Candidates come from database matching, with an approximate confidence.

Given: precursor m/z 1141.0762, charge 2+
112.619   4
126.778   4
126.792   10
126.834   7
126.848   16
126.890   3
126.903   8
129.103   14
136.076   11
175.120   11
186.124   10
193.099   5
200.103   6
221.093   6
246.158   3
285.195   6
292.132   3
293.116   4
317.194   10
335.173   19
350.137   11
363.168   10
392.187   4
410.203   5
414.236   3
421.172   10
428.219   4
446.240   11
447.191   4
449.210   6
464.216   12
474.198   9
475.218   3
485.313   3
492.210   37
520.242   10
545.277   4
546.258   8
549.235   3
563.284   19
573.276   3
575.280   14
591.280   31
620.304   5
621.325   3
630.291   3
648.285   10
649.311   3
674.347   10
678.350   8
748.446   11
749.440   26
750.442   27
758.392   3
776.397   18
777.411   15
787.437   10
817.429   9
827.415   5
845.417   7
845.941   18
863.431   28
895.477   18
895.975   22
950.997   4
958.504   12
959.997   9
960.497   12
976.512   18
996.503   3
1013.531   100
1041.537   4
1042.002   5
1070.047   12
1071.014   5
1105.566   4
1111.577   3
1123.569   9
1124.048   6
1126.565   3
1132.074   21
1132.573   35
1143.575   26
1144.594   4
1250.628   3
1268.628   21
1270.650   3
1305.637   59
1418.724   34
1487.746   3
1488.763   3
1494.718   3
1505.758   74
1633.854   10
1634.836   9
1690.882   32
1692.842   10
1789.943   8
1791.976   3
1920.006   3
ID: AAGYEVGKSLYEPELVEEAAR
Probability correct: 99%
Also possible: none in contention
PTMs: none | Molecular formula: C101H157N25O35 | Backbone bonds with an ion: 18 of 20 | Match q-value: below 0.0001 | Observed mass: 2280.138 Da | Residues whose order the peaks leave open: Y11-E12, P13-E14
Assignments:
- 175.120: y(1)
- 246.158: y(2)
- 317.194: y(3)
- 446.240: y(4)
- 575.280: y(5)
- 674.347: y(6)
- 787.437: y(7)
- 1013.531: y(9)
- 1305.637: y(11)
- 1418.724: y(12)
- 1505.758: y(13)
- 1633.854: y(14)
- 817.429: y(14)++
- 1690.882: y(15)
- 845.941: y(15)++
- 1789.943: y(16)
- 895.477: y(16)++
- 959.997: y(17)++
- 1041.537: y(18)++
- 1070.047: y(19)++
- 1105.566: y(20)++
- 200.103: b(3)
- 363.168: b(4)
- 492.210: b(5)
- 591.280: b(6)
- 776.397: b(8)
- 863.431: b(9)
- 976.512: b(10)
- 1268.628: b(12)
- 1494.718: b(14)
- 996.503: y(9)-NH3
- 563.284: y(10)-NH3++
- 1487.746: y(13)-H2O
- 950.997: y(17)-H2O++
- 474.198: b(5)-H2O
- 573.276: b(6)-H2O
- 630.291: b(7)-H2O
- 758.392: b(8)-H2O
- 845.417: b(9)-H2O
- 958.504: b(10)-H2O
- 335.173: a(4)
- 464.216: a(5)
- 1132.074: precursor-H2O++
- 1132.573: precursor-NH3++
- 186.124: GK internal
- 193.099: GY-CO internal
- 221.093: GY internal
- 285.195: VGK internal
- 292.132: AGY internal
- 293.116: YE internal
- 350.137: GYE internal
- 392.187: YEV internal
- 414.236: EVGK internal
- 421.172: AGYE internal
- 136.076: Imm-Y
- 895.975: y(16)++ M+1
- 960.497: y(17)++ M+1

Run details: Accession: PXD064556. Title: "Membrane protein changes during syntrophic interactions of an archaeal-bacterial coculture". Species listed for the study: Nitratidesulfovibrio vulgaris str. Hildenborough and Methanococcus maripaludis S2. Sample details: material: whole cells; medium: CCMA medium, anaerobic, 37 °C; time: stationary phase. Digestion: trypsin. Instrument: Orbitrap Exploris 480; fragmentation: HCD.